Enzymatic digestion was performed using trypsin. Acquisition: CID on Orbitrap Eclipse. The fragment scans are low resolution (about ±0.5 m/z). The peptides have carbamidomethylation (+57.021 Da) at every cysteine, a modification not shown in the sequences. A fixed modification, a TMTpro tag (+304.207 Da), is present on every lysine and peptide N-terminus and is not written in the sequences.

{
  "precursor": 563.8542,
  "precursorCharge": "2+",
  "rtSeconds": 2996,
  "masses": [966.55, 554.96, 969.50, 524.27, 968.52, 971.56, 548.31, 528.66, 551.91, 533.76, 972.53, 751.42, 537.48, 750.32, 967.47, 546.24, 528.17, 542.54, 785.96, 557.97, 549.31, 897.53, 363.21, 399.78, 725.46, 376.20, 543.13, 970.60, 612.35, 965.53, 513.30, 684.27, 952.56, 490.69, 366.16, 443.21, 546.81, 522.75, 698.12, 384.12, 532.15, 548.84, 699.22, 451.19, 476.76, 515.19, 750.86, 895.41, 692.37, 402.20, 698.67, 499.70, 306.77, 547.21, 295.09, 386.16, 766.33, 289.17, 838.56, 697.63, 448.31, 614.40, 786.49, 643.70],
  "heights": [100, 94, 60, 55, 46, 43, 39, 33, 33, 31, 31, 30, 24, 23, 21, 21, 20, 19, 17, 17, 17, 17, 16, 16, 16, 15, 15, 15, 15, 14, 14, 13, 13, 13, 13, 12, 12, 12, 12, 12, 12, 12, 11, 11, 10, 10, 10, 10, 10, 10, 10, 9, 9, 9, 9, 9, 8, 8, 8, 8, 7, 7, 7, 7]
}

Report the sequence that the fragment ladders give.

With m/z 563.8542 and charge 2+, the precursor has a neutral mass of 1125.694 Da.

With water plus a proton (19.018) as the starting point, the y ladder from the C-terminus reads:
y? 289.17: +270.15 = a gap that fits N + R (order open)
y? 402.20: +113.03 = L/I
y? 515.19: +112.99 = L/I
y? 614.40: +99.21 = V
y? 751.42: +137.02 = H
Last y ion to whole peptide (MH+): 375.28 = A with the terminal +304.21

b ladder as read from the N-terminus, with a proton (1.007) as the base:
b1 376.20: +375.19 = A with the terminal +304.21
b2 513.30: +137.10 = H
b3 612.35: +99.05 = V
b4 725.46: +113.11 = L/I
b5 838.56: +113.10 = L/I
b6 895.41: +56.85 = G
b7 952.56: +57.15 = G
How far from the last b ion to MH+ minus water? 156.13 = R

Record: peptide AHVLLGGR, matched; mass 1125.694 Da, calculated. The mass differences alone cannot distinguish L from I.

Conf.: 99%
Identified fragments:
- y3, 289.17
- b1, 376.20
- y4, 402.20
- b6++, 448.31
- b2, 513.30
- y5, 515.19
- precursor-H2O++, 554.96
- b3, 612.35
- y6, 614.40
- a4, 697.63
- b4, 725.46
- y7, 751.42
- b5, 838.56
- b6, 895.41
- b7, 952.56